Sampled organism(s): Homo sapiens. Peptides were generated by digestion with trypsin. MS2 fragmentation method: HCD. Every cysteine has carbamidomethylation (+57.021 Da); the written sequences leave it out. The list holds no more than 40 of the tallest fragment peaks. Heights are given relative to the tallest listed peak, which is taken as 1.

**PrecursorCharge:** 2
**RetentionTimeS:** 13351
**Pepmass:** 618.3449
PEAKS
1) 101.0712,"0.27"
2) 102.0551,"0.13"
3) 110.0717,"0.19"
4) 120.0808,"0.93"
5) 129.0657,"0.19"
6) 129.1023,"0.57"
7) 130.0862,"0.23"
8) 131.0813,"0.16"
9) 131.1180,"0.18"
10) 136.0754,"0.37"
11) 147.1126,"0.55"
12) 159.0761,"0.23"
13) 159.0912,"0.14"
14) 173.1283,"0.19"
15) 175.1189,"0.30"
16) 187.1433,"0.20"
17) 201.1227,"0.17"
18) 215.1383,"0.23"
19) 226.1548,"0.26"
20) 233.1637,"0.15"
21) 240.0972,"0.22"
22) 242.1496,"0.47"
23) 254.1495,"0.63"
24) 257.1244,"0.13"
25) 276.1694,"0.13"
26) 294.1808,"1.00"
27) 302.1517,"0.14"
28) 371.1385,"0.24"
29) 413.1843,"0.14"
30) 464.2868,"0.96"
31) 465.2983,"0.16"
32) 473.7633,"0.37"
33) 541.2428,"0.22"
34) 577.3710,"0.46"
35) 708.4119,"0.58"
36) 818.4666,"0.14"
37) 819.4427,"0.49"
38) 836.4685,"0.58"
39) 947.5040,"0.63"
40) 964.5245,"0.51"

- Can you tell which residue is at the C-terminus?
  K, that is, lysine.

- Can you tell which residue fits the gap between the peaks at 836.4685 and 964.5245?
  The peaks are 128.0560 apart, matching glutamine (Q) with residue mass 128.0586.

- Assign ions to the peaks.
  - immonium Q, 101.0712
- immonium F, 120.0808
- y1-H2O, 129.1023
- y1-NH3, 130.0862
- a2, 131.0813
- y1, 147.1126
- b2, 159.0761
- int. TI-CO, 187.1433
- int. TI, 215.1383
- int. IQ, 242.1496
- b3-H2O, 254.1495
- int. QQ, 257.1244
- y2-H2O, 276.1694
- y2, 294.1808
- int. MIG, 302.1517
- y4, 464.2868
- y5, 577.3710
- y6, 708.4119
- y7-NH3, 819.4427
- y7, 836.4685
- y8-NH3, 947.5040
- y8, 964.5245

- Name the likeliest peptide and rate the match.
  GTIQQMIGIFK (99%)

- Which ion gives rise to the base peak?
  The peak at m/z 294.1808 is y2: the last 2 residues (FK), charge 1+.